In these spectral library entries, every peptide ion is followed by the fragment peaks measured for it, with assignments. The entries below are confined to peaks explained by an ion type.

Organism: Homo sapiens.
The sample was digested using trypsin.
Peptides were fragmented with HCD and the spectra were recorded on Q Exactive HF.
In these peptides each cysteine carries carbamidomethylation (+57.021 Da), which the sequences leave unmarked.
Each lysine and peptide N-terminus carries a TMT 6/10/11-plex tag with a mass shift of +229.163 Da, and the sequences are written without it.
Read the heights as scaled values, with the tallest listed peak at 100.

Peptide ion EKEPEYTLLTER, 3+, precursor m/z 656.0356
112.087 10 immonium R-NH3
136.076 23 immonium Y
158.092 15 y1-NH3
175.119 74 y1
199.108 8 internal EP-CO
203.103 8 internal TE-CO
227.103 16 internal EP
230.170 100 whole tag
231.098 10 internal TE
331.218 16 a1
358.739 7 b2++
359.213 18 b1
390.166 8 internal PEY
405.209 8 y3
423.260 34 b3++
487.308 7 internal KE
518.294 10 y4
536.308 49 b5++
617.840 33 b6++
631.377 10 y5
659.359 37 b7-H2O++
668.363 47 b7++
724.906 14 b8++
732.425 17 y6
804.445 8 y11++
845.509 9 b3
895.487 23 y7
1121.583 55 y9
Estimated confidence: confident

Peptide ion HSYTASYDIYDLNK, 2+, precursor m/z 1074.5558
110.072 6 immonium H
136.076 5 immonium Y
230.170 100 whole tag
339.234 15 a1
367.229 21 b1
376.275 15 y1
426.266 4 a2
436.250 3 b2-H2O
454.261 17 b2
490.319 11 y2
589.330 6 a3
603.403 22 y3
617.324 8 b3
690.377 4 a4
700.362 3 b4-H2O
718.371 5 b4
718.430 8 y4
761.415 3 a5
789.409 4 b5
858.431 3 b6-H2O
876.442 6 b6
881.493 5 y5
994.581 6 y6
1109.607 4 y7
1154.530 14 b8
1545.709 4 b11
Estimated confidence: confident

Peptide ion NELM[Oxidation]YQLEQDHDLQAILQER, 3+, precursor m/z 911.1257
110.072 90 immonium H
136.076 95 immonium Y
158.092 14 y1-NH3
175.119 57 y1
225.098 12 internal DH-CO
230.170 96 whole tag
242.150 16 internal QL
243.134 10 internal EL
253.093 49 internal DH
287.135 10 y2-NH3
292.129 22 internal YQ
304.162 13 y2
313.187 14 internal LQA
316.218 10 a1
344.213 27 b1
357.177 9 internal DLQ
368.120 19 internal DHD
415.194 11 y3-NH3
428.214 11 internal DLQA
432.220 19 y3
445.261 25 a2
473.256 95 b2
545.304 45 y4
558.345 17 a3
586.340 100 b3
658.388 27 y5
669.377 94 b4-CH4SO
729.425 58 y6
733.375 65 b4
832.440 36 b5-CH4SO
840.458 14 y7-NH3
857.484 50 y7
896.439 17 b5
960.499 59 b6-CH4SO
970.568 89 y8
1024.498 19 b6
1073.583 17 b7-CH4SO
1085.595 62 y9
1202.626 17 b8-CH4SO
1222.654 33 y10
1337.682 15 y11
1445.711 11 b10-CH4SO
Estimated confidence: confident